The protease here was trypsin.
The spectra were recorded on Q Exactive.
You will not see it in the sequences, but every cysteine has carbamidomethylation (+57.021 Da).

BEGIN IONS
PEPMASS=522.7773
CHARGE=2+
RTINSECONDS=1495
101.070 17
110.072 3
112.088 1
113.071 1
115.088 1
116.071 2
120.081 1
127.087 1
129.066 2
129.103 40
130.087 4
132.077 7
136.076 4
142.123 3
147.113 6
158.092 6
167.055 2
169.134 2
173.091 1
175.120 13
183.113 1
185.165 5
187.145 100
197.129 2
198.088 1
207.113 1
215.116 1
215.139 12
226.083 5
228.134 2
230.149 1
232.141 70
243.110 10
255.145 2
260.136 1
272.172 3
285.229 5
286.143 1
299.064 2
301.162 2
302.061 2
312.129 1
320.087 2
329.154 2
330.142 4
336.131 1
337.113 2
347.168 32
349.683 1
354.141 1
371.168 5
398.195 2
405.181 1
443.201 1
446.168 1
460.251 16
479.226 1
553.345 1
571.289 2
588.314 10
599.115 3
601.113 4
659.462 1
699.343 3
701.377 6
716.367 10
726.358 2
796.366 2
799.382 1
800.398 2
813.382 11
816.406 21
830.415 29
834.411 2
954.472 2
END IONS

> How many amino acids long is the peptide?
9 residues in total.

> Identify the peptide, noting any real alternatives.
- TLNQQLN[+0.9840]GR - 99%

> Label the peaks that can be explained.
imm. Q = 101.070, imm. R-NH3 = 112.088, y1-NH3 = 158.092, y1 = 175.120, a2 = 187.145, b2-H2O = 197.129, y2-NH3 = 215.116, b2 = 215.139, LN internal = 228.134, y2 = 232.141, NQ internal = 243.110, y5-NH3^2+ = 286.143, y3-NH3 = 330.142, y3 = 347.168, NQQ internal = 371.168, y4 = 460.251, y5-NH3 = 571.289, y5 = 588.314, y6-NH3 = 699.343, y6 = 716.367, y7-NH3 = 813.382, y7 = 830.415